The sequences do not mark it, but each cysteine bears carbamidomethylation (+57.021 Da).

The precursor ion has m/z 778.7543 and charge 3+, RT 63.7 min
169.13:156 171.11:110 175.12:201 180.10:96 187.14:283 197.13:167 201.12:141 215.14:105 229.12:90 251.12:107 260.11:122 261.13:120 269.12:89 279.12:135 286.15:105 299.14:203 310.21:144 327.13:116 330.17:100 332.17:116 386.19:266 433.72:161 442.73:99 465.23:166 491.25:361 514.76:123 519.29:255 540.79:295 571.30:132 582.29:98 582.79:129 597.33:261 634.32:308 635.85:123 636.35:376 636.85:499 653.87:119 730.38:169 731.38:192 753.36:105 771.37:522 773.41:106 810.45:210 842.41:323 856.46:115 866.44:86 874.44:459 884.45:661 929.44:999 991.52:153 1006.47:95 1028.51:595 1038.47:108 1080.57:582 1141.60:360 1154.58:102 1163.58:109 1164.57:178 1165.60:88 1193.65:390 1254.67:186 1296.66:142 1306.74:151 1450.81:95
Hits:
1. ERPETASLPVILVSAHDSSVAR (99%)
Elemental formula: C100H168N30O34; Calculated mass: 2333.2339 Da; Error: +3.1 ppm; Matched intensity: 64%; Bonds covered: 12 of 21; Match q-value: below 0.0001; Protein match: histidine kinase (MXAN_6029, Q1CZK9); Taxon: Myxococcus xanthus; Observed mass: 2333.241 Da; Order not shown by the fragments: E1-R2, P3-S7, A15-H16, S18-A21
Ions assigned:
* 175.12 = y1
* 519.29 = y5
* 634.32 = y6
* 842.41 = y8
* 929.44 = y9
* 465.23 = y9 2+
* 1028.51 = y10
* 514.76 = y10 2+
* 1141.60 = y11
* 571.30 = y11 2+
* 1254.67 = y12
* 1450.81 = y14
* 286.15 = b2
* 771.37 = b7
* 386.19 = b7 2+
* 884.45 = b8
* 442.73 = b8 2+
* 491.25 = b9 2+
* 1080.57 = b10
* 540.79 = b10 2+
* 1193.65 = b11
* 597.33 = b11 2+
* 1306.74 = b12
* 653.87 = b12 2+
* 269.12 = b2-NH3
* 753.36 = b7-H2O
* 866.44 = b8-H2O
* 433.72 = b8-H2O 2+
* 856.46 = a8
* 169.13 = internal PV-CO
* 171.11 = internal VA
* 197.13 = internal PV
* 201.12 = internal SL
* 310.21 = internal LPV

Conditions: Source organism: Myxococcus xanthus DK 1622. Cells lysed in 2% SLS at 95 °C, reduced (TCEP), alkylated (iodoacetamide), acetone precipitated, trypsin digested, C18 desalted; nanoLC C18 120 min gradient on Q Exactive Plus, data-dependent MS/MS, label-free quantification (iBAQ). Sample conditions: strain: DK1622 derivative. Proteins were subjected to digestion with trypsin.